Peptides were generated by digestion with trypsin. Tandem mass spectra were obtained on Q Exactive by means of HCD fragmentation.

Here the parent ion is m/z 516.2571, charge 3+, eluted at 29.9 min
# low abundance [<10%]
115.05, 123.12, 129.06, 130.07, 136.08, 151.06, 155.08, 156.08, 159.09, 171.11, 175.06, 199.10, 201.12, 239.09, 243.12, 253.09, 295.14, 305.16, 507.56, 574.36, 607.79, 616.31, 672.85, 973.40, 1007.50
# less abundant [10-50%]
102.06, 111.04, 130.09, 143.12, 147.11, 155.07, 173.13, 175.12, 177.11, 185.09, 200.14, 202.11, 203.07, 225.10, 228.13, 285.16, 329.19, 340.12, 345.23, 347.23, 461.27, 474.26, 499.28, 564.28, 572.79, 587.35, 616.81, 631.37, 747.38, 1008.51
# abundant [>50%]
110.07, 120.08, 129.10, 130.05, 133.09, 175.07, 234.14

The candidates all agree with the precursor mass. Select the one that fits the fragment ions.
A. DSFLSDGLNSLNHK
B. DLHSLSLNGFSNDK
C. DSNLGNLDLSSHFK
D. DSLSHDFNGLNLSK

D (DSLSHDFNGLNLSK). Looking at matched b and y ions, we get 3 for A, 1 for B, 3 for C and 11 for D.

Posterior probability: 99%
Assignments: y1 147.11, y2 234.14, y3 347.23, y4 461.27, y5 574.36, y6 631.37, y10²⁺ 572.79, y11²⁺ 616.31, y12²⁺ 672.85, b2 203.07, b9 973.40, y1-H2O 129.10, y1-NH3 130.09, y10-NH3²⁺ 564.28, y11-NH3²⁺ 607.79, a2 175.07, int. GL-CO 143.12, int. GL 171.11, int. SL-CO 173.13, int. LN-CO 200.14, int. SL 201.12, int. SH 225.10, int. LN 228.13, int. HD 253.09, int. NGL 285.16, int. SHD 340.12, imm H 110.07, imm F 120.08, y11²⁺+i 616.81